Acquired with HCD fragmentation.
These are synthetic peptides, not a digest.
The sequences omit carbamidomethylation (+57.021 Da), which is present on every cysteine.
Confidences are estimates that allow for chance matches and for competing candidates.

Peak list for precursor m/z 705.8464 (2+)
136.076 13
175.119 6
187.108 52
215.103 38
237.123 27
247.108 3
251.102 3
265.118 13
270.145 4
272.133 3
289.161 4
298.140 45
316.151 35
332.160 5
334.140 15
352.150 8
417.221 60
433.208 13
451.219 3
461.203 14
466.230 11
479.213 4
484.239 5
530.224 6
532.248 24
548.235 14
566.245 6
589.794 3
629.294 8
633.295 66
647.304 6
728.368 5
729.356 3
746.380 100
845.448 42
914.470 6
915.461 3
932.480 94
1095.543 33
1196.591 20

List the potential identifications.
DVTYSVLTDGANR, probability 0.99

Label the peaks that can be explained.
175.119 y1
289.161 y2
417.221 y4
532.248 y5
633.295 y6
746.380 y7
845.448 y8
932.480 y9
1095.543 y10
1196.591 y11
215.103 b2
316.151 b3
479.213 b4
566.245 b5
272.133 y2-NH3
728.368 y7-H2O
729.356 y7-NH3
914.470 y9-H2O
915.461 y9-NH3
589.794 y11-H2O 2+
298.140 b3-H2O
461.203 b4-H2O
548.235 b5-H2O
647.304 b6-H2O
187.108 a2
451.219 a4
237.123 internal-TY-CO
247.108 internal-TY-H2O
251.102 internal-YS
265.118 internal-TY
334.140 internal-TYS-H2O
352.150 internal-TYS
136.076 imm Y